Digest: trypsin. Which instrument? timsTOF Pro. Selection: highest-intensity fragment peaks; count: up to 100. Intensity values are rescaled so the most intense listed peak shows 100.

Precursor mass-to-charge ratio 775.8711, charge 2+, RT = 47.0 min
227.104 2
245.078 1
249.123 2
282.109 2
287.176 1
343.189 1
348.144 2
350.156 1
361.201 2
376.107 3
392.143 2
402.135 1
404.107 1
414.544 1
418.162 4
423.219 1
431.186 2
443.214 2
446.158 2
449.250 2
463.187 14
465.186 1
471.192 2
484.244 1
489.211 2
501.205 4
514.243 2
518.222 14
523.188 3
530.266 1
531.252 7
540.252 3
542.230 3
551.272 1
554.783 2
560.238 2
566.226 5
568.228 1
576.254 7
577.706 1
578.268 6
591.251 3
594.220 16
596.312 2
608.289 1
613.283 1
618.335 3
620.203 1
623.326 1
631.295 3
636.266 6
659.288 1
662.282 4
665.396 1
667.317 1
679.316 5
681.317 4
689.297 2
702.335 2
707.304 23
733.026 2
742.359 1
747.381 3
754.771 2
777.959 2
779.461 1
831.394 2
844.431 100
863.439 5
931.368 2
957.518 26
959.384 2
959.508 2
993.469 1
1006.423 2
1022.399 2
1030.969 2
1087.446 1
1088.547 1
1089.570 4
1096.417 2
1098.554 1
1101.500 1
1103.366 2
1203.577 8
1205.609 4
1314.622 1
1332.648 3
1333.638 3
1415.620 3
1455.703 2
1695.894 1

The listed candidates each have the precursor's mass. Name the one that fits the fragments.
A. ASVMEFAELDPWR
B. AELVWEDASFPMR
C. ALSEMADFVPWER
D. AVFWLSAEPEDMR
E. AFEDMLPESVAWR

E, AFEDMLPESVAWR.

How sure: firm, 99%
Identified fragments:
mz,ion
227.104,PE internal
245.078,ED internal
343.189,y2-H2O
361.201,y2
392.143,FED internal
463.187,b4
484.244,PESVA internal
523.188,FEDM internal
566.226,a5
594.220,b5
618.335,y5
679.316,a6
689.297,b6-H2O
707.304,b6
747.381,y6
844.431,y7
957.518,y8
1088.547,y9
1101.500,b10-H2O
1203.577,y10
1314.622,y11-H2O
1332.648,y11